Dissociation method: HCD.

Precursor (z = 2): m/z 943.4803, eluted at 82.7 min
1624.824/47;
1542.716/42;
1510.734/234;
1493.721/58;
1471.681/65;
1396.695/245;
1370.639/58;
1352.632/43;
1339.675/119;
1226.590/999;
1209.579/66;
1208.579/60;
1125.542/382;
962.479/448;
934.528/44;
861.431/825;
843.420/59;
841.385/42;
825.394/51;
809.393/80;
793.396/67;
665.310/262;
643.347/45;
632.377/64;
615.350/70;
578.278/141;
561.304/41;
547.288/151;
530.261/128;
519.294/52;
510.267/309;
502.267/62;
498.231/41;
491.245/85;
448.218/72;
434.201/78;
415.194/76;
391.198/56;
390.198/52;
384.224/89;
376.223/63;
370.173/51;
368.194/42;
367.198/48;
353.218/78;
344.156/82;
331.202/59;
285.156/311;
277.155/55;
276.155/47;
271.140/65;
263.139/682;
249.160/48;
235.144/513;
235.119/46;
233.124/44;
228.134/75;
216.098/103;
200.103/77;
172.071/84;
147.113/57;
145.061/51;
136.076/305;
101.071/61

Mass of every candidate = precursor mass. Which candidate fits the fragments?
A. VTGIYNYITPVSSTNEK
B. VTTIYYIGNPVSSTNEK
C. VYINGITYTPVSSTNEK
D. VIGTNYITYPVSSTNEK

C, namely VYINGITYTPVSSTNEK. Ion matches (b and y): 9 for A, 9 for B, 16 for C and 8 for D.

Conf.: very high
What each peak is:
mz,ion
136.076,immonium Y
147.113,y1
172.071,NG internal
216.098,TN internal
228.134,IN internal
235.144,a2
249.160,YI-CO internal
263.139,b2
276.155,y2
277.155,YI internal
285.156,ING internal
376.223,b3
390.198,y3
391.198,YIN internal
448.218,YING internal
491.245,y4
519.294,a5
530.261,b5-NH3
547.288,b5
578.278,y5
643.347,b6-NH3
665.310,y6
843.420,y8-H2O
861.431,y8
962.479,y9
1125.542,y10
1208.579,y11-H2O
1209.579,y11-H2O+i
1226.590,y11
1339.675,y12
1396.695,y13
1493.721,y14-NH3
1510.734,y14